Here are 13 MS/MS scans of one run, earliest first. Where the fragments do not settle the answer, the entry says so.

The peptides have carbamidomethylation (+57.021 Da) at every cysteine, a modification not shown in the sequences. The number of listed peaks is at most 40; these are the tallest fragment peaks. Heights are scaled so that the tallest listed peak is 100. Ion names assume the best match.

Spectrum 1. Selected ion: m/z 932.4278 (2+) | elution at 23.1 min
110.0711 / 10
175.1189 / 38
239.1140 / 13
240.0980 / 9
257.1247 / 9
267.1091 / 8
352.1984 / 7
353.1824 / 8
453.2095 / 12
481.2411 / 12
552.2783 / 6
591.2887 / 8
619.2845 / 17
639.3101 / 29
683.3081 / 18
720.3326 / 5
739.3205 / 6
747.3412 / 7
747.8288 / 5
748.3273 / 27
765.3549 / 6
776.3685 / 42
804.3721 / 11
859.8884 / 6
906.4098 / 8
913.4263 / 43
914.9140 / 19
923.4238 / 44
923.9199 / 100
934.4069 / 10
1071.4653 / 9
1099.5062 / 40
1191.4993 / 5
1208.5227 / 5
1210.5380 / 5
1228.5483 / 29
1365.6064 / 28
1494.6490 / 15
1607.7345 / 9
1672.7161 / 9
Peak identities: y1 +R = 175.1189; y3 +YD = 453.2095; y4 +V = 552.2783; y5 +S = 639.3101; y6 +H = 776.3685; y7 +H = 913.4263; y8 +W = 1099.5062; y9 +E = 1228.5483; y10 +H = 1365.6064; y10(2+) = 683.3081; y11 +E = 1494.6490; y11(2+) = 747.8288; y12 +L = 1607.7345; y12(2+) = 804.3721; b2 +QQ = 257.1247; b6 = 765.3549; y9-H2O = 1210.5380; y11-NH3(2+) = 739.3205; y13-NH3(2+) = 859.8884; b2-H2O = 239.1140; b2-NH3 = 240.0980; b3-H2O = 352.1984; b3-NH3 = 353.1824; b4-H2O = 481.2411; b5-NH3 = 619.2845; b6-H2O = 747.3412; b6-NH3 = 748.3273; b7-NH3 = 934.4069; b8-NH3 = 1071.4653; b9-NH3 = 1208.5227; b13-NH3 = 1672.7161; parent-H2O(2+) = 923.4238; parent-NH3(2+) = 923.9199; int(EH) = 267.1091; imm(H) = 110.0711
Top candidate: QQLEHEWHHSVYDR [very high]
Elemental formula: C82H114N26O25
Error: -2.0 ppm
Matched intensity: 93%
Bonds covered: 11 of 13

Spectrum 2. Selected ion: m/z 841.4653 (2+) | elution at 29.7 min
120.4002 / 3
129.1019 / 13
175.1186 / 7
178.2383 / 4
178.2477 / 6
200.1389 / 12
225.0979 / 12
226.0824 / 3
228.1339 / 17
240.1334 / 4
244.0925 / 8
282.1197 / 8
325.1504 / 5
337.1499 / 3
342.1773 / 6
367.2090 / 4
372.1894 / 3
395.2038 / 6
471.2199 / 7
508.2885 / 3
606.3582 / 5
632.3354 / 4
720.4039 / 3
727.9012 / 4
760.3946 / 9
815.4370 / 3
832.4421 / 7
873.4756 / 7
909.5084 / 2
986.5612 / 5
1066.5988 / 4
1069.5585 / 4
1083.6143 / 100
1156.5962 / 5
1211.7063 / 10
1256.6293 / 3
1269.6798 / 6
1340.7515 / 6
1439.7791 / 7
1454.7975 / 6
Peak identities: y1 +R = 175.1186; y5 = 632.3354; y6 +Q = 760.3946; y7 +I = 873.4756; y8 +L = 986.5612; y9 +P = 1083.6143; y10 +K = 1211.7063; y10(2+) = 606.3582; y11 +E = 1340.7515; y12 +N = 1454.7975; y12(2+) = 727.9012; b2 +NL = 228.1339; b3 +N = 342.1773; b4 +E = 471.2199; b3-NH3 = 325.1504; a2 = 200.1389; int(NE-H2O) = 226.0824; int(NE) = 244.0925; int(NEK) = 372.1894
Top candidate: NLNEKPLIQTQIDR [very high]
Elemental formula: C72H124N22O24
Error: +0.1 ppm
Matched intensity: 67%
Bonds covered: 9 of 13

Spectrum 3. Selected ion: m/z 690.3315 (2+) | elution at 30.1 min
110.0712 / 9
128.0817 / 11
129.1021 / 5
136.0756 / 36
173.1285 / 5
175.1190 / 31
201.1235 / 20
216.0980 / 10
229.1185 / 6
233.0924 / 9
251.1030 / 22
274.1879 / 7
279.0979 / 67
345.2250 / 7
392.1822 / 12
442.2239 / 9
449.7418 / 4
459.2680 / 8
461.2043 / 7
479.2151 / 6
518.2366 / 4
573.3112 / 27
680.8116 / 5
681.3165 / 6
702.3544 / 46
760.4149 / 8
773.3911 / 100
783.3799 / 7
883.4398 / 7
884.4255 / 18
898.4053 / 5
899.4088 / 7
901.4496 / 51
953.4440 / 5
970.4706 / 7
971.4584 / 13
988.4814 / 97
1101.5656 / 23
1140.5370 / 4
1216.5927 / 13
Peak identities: y1 +R = 175.1190; y2 +V = 274.1879; y3 +A = 345.2250; y4 +N = 459.2680; y5 +N = 573.3112; y6 +E = 702.3544; y7 +A = 773.3911; y8 +Q = 901.4496; y9 +S = 988.4814; y10 +L = 1101.5656; y11 +D = 1216.5927; b2 +YD = 279.0979; b3 +L = 392.1822; b4 +S = 479.2151; y8-H2O = 883.4398; y8-NH3 = 884.4255; y8-H2O(2+) = 442.2239; y9-H2O = 970.4706; y9-NH3 = 971.4584; b4-H2O = 461.2043; a2 = 251.1030; int(LS-CO) = 173.1285; int(LS) = 201.1235; int(SQ) = 216.0980; int(DL) = 229.1185; imm(Y) = 136.0756
Top candidate: YDLSQAENNAVR [very high]
Elemental formula: C57H90N18O22
Error: +0.5 ppm
Matched intensity: 88%
Bonds covered: 11 of 11

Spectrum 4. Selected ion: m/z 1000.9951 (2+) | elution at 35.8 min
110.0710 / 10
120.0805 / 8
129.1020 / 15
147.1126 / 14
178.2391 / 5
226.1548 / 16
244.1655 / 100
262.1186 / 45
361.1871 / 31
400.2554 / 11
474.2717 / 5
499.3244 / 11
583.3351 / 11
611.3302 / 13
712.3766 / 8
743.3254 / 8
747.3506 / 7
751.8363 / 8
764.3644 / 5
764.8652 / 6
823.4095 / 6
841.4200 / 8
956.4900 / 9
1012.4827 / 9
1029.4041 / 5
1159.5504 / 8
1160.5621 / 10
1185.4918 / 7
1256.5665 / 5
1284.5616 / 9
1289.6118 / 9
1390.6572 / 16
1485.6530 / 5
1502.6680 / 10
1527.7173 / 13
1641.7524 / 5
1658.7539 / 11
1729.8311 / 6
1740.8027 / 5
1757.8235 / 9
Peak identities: y1 +K = 147.1126; y2 +P = 244.1655; y4 +GV = 400.2554; y5 +V = 499.3244; y11 = 1160.5621; y12 +E = 1289.6118; y13 +T = 1390.6572; y14 +H = 1527.7173; y14(2+) = 764.3644; b2 +FN = 262.1186; b3 +V = 361.1871; b4 +L = 474.2717; b5 +H = 611.3302; b6 +T = 712.3766; b7 +E = 841.4200; b9 +GN = 1012.4827; b10 +F = 1159.5504; b13 +NND = 1502.6680; b13(2+) = 751.8363; b15 +VG = 1658.7539; b16 +V = 1757.8235; y1-H2O = 129.1020; y2-H2O = 226.1548; b7-H2O = 823.4095; b11-NH3 = 1256.5665; b13-NH3(2+) = 743.3254; b16-NH3 = 1740.8027; a5 = 583.3351; a16 = 1729.8311; imm(H) = 110.0710; imm(F) = 120.0805; y14(2+)+i = 764.8652
Top candidate: FNVLHTEGNFNNDVGVPK [very high]
Elemental formula: C89H133N25O28
Error: +0.2 ppm
Matched intensity: 90%
Bonds covered: 13 of 17

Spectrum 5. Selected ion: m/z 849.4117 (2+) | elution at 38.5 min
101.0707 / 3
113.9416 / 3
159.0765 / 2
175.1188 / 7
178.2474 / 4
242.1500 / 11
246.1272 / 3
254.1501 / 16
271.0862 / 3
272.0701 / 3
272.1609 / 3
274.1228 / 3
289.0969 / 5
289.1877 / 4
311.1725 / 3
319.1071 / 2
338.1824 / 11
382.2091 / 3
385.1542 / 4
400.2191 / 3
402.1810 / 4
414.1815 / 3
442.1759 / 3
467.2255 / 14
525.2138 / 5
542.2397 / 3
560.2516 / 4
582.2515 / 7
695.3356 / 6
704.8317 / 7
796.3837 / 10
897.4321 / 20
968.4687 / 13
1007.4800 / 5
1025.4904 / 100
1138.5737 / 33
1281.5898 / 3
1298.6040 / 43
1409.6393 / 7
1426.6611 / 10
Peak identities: y1 +R = 175.1188; y2 +Y = 338.1824; y3 +E = 467.2255; y4 +D = 582.2515; y5 +L = 695.3356; y6 +T = 796.3837; y7 +T = 897.4321; y8 +A = 968.4687; y9 +G = 1025.4904; y10 +I = 1138.5737; y11 +C = 1298.6040; y12 +Q = 1426.6611; b2 +GT = 159.0765; b3 +I = 272.1609; b4 +Q = 400.2191; b5 +C = 560.2516; y9-H2O = 1007.4800; y11-NH3 = 1281.5898; y12-NH3 = 1409.6393; y12-H2O(2+) = 704.8317; b3-H2O = 254.1501; b4-H2O = 382.2091; b5-H2O = 542.2397; int(IQ) = 242.1500; int(CI-CO) = 246.1272; int(CI) = 274.1228; int(QC) = 289.0969; int(IQC) = 402.1810; imm(Q) = 101.0707
Top candidate: GTIQCIGATTLDEYR [very high]
Elemental formula: C71H116N20O26S
Error: -0.1 ppm
Matched intensity: 91%
Bonds covered: 13 of 14

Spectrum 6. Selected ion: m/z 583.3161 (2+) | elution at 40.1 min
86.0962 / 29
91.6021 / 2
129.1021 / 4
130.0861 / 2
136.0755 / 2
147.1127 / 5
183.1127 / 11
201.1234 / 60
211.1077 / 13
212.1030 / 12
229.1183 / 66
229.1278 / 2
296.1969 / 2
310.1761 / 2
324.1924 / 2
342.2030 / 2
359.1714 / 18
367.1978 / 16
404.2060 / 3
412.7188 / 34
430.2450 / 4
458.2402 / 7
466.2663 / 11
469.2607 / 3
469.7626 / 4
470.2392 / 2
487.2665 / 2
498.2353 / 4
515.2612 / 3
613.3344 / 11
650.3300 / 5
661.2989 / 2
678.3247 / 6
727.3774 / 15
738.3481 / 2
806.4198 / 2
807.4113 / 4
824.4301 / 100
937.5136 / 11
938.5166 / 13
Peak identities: y1 +K = 147.1127; y2 +Y = 310.1761; y3 +G = 367.1978; y4 +V = 466.2663; y5 +F = 613.3344; y6 +N = 727.3774; y7 +P = 824.4301; y7(2+) = 412.7188; y8 +I = 937.5136; y8(2+) = 469.2607; b2 +EV = 229.1183; b3 +I = 342.2030; y1-H2O = 129.1021; y1-NH3 = 130.0861; y7-NH3 = 807.4113; y7-NH3(2+) = 404.2060; b2-H2O = 211.1077; b3-H2O = 324.1924; a2 = 201.1234; int(PN) = 212.1030; int(PNF) = 359.1714; int(PNFV) = 458.2402; int(PNFVG) = 515.2612; int(PNFVGY) = 678.3247; imm(L/I) = 86.0962; imm(Y) = 136.0755; y8+i = 938.5166
Top candidate: EVIPNFVGYK [very high]
Elemental formula: C56H84N12O15
Error: -0.2 ppm
Matched intensity: 91%
Bonds covered: 8 of 9

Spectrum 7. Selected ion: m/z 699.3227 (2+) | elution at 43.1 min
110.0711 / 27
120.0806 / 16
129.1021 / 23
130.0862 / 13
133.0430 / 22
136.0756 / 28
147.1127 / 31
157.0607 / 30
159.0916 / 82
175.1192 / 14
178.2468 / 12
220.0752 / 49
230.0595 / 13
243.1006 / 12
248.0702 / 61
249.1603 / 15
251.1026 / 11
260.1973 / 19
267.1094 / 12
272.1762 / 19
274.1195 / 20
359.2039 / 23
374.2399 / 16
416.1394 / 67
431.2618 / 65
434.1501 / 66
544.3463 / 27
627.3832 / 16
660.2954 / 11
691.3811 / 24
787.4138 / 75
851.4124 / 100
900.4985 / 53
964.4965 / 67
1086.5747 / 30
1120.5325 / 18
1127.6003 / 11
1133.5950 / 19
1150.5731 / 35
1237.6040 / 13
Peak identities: y1 +K = 147.1127; y2 +L = 260.1973; y3 +N = 374.2399; y4 +G = 431.2618; y5 +I = 544.3463; y6 +M(+15.99) = 691.3811; y7 +C = 851.4124; y8 +L = 964.4965; y9 +W = 1150.5731; y10 +S = 1237.6040; b2 +CS = 248.0702; b3 +W = 434.1501; y1-H2O = 129.1021; y1-NH3 = 130.0862; y6-CH4SO = 627.3832; y7-CH4SO = 787.4138; y8-CH4SO = 900.4985; y9-CH4SO = 1086.5747; b2-H2O = 230.0595; b3-H2O = 416.1394; a1 = 133.0430; a2 = 220.0752; int(SW) = 274.1195; imm(W) = 159.0916
Top candidate: CSWLCM(+15.99)IGNLK [very high]
Elemental formula: C59H96N16O17S3
Error: +0.5 ppm
Matched intensity: 78%
Bonds covered: 10 of 10

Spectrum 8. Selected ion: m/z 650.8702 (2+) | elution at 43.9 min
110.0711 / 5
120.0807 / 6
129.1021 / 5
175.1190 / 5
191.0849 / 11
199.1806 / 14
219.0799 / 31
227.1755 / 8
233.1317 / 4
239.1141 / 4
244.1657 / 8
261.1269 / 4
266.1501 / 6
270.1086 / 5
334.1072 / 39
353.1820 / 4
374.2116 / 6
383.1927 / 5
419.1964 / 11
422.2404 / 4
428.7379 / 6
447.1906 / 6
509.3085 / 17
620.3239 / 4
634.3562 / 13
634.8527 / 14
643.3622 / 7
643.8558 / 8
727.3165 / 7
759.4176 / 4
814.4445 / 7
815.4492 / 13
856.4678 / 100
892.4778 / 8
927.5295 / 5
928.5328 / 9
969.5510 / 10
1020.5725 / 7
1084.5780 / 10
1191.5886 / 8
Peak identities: y2 +PK = 244.1657; y5 +PPA = 509.3085; y8 +GTF = 814.4445; y9 +L = 927.5295; b2 +LL = 227.1755; b3 +M(+15.99) = 374.2116; y1-H2O = 129.1021; a2 = 199.1806; imm(F) = 120.0807
Top candidate: LLM(+15.99)LGTFPPAPK [high]
Elemental formula: C62H101N13O15S
Error: -0.2 ppm
Matched intensity: 17%
Bonds covered: 5 of 11

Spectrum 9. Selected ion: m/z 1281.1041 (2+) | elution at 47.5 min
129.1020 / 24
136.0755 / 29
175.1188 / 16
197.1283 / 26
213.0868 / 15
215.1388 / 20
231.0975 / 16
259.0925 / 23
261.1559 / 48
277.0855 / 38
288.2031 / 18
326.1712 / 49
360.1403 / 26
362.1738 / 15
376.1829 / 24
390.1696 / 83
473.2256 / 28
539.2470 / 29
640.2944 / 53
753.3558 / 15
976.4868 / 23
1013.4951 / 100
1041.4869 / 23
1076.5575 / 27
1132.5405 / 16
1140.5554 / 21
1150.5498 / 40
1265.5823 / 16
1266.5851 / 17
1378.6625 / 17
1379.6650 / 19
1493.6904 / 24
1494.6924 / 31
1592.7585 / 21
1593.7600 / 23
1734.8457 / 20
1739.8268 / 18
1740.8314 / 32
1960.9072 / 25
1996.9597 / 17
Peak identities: y1 +R = 175.1188; y2 +I = 288.2031; b2 +M(+15.99)E = 277.0855; b3 +I = 390.1696; y8-CH4SO = 976.4868; b2-CH4SO = 213.0868; b3-CH4SO = 326.1712; a3 = 362.1738; imm(Y) = 136.0755
Top candidate: M(+15.99)EIINFSEQNSIVNQYM(+15.99)AEIR [low]

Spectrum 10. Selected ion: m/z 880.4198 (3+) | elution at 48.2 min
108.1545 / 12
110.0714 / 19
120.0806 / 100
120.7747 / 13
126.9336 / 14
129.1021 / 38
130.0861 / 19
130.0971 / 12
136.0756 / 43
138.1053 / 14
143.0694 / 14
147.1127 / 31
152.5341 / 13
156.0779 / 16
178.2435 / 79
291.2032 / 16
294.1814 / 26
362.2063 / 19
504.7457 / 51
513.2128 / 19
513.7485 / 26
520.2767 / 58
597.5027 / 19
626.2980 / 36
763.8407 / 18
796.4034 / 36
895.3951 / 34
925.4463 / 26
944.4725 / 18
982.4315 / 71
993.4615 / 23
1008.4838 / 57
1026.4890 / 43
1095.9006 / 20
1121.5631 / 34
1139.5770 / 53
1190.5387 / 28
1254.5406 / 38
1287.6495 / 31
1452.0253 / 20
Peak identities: y1 +K = 147.1127; y2 +F = 294.1814; y4 +PE = 520.2767; y8 = 895.3951; y9 +S = 982.4315; y12 +SNA = 1254.5406; b4 = 513.2128; b5 +L = 626.2980; b7 +GI = 796.4034; b8 +E = 925.4463; b9 +T = 1026.4890; b9(2+) = 513.7485; b10 +L = 1139.5770; y1-H2O = 129.1021; y1-NH3 = 130.0861; y12-CH4SO = 1190.5387; b9-H2O = 1008.4838; b9-H2O(2+) = 504.7457; b10-H2O = 1121.5631; int(TLF) = 362.2063; imm(H) = 110.0714; imm(F) = 120.0806
Top candidate: VM(+15.99)HELGIETLFVSNASGGM(+15.99)NPEFK [very high]
Elemental formula: C115H179N29O38S2
Error: -1.2 ppm
Matched intensity: 69%
Bonds covered: 12 of 23

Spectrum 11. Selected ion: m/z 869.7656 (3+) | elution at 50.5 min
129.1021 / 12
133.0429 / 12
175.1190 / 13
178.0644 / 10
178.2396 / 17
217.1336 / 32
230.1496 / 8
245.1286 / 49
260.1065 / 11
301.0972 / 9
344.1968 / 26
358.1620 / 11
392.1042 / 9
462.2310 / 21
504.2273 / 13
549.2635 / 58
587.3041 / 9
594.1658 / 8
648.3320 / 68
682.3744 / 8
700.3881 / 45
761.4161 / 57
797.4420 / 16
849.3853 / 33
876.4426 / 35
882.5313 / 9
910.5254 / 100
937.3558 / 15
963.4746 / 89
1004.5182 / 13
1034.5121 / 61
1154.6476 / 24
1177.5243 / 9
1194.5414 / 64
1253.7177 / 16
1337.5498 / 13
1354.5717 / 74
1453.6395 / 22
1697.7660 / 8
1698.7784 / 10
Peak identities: y1 +R = 175.1190; y4 +GTE = 462.2310; y5 +S = 549.2635; y6 +V = 648.3320; y7 +I = 761.4161; y8 +D = 876.4426; y9 +S = 963.4746; y10 +A = 1034.5121; y11 +C = 1194.5414; y12 +C = 1354.5717; y13 +V = 1453.6395; y15 +PF = 1697.7660; y15(2+) = 849.3853; b2 +TK = 230.1496; b5 +IED = 587.3041; b6 +L = 700.3881; b7 +P = 797.4420; b8 +I = 910.5254; b10 +PF = 1154.6476; b11 +V = 1253.7177; y11-NH3 = 1177.5243; y12-NH3 = 1337.5498; b6-H2O = 682.3744; a8 = 882.5313; int(PF-CO) = 217.1336; int(PF) = 245.1286; int(VC) = 260.1065; int(PFV) = 344.1968; int(IED) = 358.1620; int(CCA) = 392.1042; int(PFVC) = 504.2273; imm(C(cam)) = 133.0429; y15+i = 1698.7784
Top candidate: TKIEDLPIPFVCCASDIVSGTER [very high]
Elemental formula: C112H183N29O38S2
Error: +1.1 ppm
Matched intensity: 92%
Bonds covered: 16 of 22

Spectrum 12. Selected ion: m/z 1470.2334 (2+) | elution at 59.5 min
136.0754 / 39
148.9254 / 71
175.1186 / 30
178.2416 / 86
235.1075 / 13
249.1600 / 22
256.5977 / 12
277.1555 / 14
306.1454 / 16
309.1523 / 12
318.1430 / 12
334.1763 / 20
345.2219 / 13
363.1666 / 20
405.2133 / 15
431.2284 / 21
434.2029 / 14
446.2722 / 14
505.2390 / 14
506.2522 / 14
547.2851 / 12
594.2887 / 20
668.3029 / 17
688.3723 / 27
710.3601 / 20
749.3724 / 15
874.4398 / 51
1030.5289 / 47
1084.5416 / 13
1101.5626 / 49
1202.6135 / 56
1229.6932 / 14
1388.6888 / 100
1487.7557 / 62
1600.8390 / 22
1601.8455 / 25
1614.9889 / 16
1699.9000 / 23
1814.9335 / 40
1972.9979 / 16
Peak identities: y1 +R = 175.1186; y3 +GL = 345.2219; y4 +T = 446.2722; y6 +NQ = 688.3723; y8 +GE = 874.4398; y10 +GV = 1030.5289; y11 +A = 1101.5626; y12 +T = 1202.6135; y13 +W = 1388.6888; y14 +V = 1487.7557; y15 +I = 1600.8390; y16 +V = 1699.9000; y17 +D = 1814.9335; b2 +YI = 277.1555; b3 +G = 334.1763; b4 +A = 405.2133; y11-NH3 = 1084.5416; a2 = 249.1600; int(AY) = 235.1075; int(AYA) = 306.1454; int(GAYA) = 363.1666; imm(Y) = 136.0754; y15+i = 1601.8455
Top candidate: YIGAYAAAMGGVDVIVWTAGVGENQTGLR [very high]
Elemental formula: C131H203N35O40S
Error: -4.2 ppm
Matched intensity: 65%
Bonds covered: 16 of 28

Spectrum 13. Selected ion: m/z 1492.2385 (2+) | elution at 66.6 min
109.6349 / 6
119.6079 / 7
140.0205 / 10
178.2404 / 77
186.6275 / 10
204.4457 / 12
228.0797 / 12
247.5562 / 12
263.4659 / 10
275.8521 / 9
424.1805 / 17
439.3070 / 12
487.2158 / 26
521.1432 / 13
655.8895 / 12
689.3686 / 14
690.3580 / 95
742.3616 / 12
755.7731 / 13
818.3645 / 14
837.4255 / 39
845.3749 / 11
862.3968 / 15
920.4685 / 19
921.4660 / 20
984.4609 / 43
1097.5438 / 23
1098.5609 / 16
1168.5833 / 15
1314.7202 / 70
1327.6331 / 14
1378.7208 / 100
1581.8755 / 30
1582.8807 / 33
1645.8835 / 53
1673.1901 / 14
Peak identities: y6 = 690.3580; y7 +F = 837.4255; y8 +M(+15.99) = 984.4609; y9 +I = 1097.5438; y10 +A = 1168.5833; y12 +PL = 1378.7208; y15 +PGI = 1645.8835; b5 = 487.2158; b8 +LDF = 862.3968; y8-CH4SO = 920.4685; y12-CH4SO = 1314.7202; y15-CH4SO = 1581.8755; b8-NH3 = 845.3749; int(PLAIM(+15.99)F) = 689.3686; y8-CH4SO+i = 921.4660; y15-CH4SO+i = 1582.8807
Top candidate: DGTNVLDFGTGGGFPGIPLAIM(+15.99)FPNANFK [high]
Elemental formula: C137H203N33O40S
Error: +1.3 ppm
Matched intensity: 67%
Bonds covered: 9 of 28

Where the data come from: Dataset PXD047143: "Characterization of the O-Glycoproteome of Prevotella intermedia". The sample was taken from Prevotella intermedia ATCC 25611 = DSM 20706. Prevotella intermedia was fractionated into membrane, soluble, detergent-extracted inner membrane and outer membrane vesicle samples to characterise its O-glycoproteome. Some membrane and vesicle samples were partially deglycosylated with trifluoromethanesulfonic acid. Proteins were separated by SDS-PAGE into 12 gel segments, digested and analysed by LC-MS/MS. Cleaved with trypsin. These are HCD spectra acquired on Orbitrap Fusion Lumos.